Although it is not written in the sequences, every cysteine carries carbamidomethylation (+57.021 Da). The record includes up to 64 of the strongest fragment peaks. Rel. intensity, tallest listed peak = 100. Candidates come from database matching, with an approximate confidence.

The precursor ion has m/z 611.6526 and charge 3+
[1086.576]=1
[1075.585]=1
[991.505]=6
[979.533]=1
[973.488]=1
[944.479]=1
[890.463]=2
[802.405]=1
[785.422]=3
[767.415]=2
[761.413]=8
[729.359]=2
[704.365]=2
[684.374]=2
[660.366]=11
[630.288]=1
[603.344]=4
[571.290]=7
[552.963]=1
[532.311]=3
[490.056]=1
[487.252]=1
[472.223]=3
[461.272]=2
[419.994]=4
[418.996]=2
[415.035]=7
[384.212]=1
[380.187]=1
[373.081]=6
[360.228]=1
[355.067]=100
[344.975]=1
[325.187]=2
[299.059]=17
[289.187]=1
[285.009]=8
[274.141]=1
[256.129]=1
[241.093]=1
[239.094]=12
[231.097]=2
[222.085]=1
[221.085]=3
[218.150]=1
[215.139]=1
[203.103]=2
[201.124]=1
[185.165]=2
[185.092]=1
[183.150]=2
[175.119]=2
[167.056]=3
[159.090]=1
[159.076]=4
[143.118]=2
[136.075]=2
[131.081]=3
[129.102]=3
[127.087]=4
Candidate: SAPLNM(+15.99)VITETGAATAAAK
P(correct): 99%
Modifications: oxidation on M6; Molecular formula: C77H133N21O28S; Share of listed intensity explained: 26%; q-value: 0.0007
Peak annotations: y1-H2O 129.102, a2 131.081, b2 159.076, y2-NH3 201.124, y2 218.150, b3 256.129, y3 289.187, internal-PLN 325.187, y4 360.228, y5 461.272, internal-PLNM(+15.99) 472.223, y11-H2O++ 487.252, y6 532.311, internal-PLNM(+15.99)V 571.290, y7 603.344, b6 630.288, y8 660.366, internal-PLNM(+15.99)VI 684.374, b7 729.359, y9 761.413, y10 890.463, y11-H2O 973.488, y11 991.505, y12-H2O 1086.576

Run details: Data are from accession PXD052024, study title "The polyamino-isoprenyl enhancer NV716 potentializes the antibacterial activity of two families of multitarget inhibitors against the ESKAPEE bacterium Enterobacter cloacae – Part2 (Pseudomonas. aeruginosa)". Organism of origin: Pseudomonas aeruginosa BWHPSA046. Conditions of this sample: strain: PAO1; material: total cell lysate; extract: streptavidin enrichment of desthiobiotin-clicked proteins. Proteolytic enzyme: trypsin. The data come from Q Exactive Plus. Fragments with a clear isotope pattern were recalculated as singly charged ions.